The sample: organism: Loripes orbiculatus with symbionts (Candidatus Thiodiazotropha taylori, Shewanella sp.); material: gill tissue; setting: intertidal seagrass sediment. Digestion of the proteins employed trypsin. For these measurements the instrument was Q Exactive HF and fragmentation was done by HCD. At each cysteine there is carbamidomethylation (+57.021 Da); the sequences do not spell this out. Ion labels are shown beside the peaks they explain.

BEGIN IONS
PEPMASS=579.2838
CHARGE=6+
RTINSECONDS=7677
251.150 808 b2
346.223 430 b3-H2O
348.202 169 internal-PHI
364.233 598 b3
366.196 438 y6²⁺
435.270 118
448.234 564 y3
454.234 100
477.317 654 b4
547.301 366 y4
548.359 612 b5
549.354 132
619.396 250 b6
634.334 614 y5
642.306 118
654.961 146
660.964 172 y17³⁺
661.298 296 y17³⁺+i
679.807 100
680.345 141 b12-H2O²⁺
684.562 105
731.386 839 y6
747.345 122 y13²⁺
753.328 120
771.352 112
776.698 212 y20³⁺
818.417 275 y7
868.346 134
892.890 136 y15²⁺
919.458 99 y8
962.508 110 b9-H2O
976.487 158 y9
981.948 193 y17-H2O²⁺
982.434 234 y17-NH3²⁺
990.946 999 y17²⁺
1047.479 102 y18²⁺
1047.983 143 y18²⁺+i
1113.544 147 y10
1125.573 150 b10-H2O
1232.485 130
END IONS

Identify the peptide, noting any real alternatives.
HLIIAATEMYPHIPVCMHQDHGTSPSVCLR
Estimated probability: 99%
Runners-up: none in contention